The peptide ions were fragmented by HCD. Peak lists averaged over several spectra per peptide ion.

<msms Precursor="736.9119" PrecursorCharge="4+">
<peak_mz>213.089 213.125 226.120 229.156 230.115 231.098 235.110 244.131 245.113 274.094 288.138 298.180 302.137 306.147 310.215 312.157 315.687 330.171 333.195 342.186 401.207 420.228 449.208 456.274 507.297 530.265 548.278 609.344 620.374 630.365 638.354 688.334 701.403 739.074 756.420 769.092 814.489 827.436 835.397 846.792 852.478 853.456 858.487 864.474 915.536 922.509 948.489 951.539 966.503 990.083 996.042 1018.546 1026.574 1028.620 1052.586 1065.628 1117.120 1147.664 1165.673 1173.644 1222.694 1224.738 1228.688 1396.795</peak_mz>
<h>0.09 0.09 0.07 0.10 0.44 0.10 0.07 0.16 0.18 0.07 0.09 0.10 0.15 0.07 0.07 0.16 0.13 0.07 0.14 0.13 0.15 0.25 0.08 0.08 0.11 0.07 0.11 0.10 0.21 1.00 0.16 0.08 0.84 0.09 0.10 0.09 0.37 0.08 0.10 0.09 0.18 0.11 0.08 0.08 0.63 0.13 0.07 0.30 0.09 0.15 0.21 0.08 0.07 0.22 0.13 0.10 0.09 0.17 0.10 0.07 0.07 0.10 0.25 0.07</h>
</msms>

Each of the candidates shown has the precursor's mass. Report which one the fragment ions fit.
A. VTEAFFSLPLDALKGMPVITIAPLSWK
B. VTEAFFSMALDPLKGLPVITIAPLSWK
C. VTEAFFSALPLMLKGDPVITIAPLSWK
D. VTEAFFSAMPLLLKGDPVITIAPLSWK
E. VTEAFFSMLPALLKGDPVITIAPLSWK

C - VTEAFFSALPLMLKGDPVITIAPLSWK. Count the b and y ions that match: 12 for A, 12 for B, 15 for C, 13 for D and 13 for E.

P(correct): 0.99
Ions assigned: y5 630.37, y6 701.40, y8 915.54, y7 814.49, y3 420.23, y9 1028.62, b3-H2O 312.16, int. TEA 302.14, b4 401.21, y18^2 990.08, y2 333.20, int. PLM 342.19, y5^2 315.69, b5 548.28, y11 1224.74, int. TE 231.10, int. PLS 298.18, b8-H2O 835.40, b9 966.50, int. FSA-H2O 288.14, int. DP 213.09, int. TEAF 449.21, b9-H2O 948.49, y13 1396.80, int. FS 235.11, int. FSA 306.15, b3 330.17, b5-H2O 530.27, int. PVI 310.22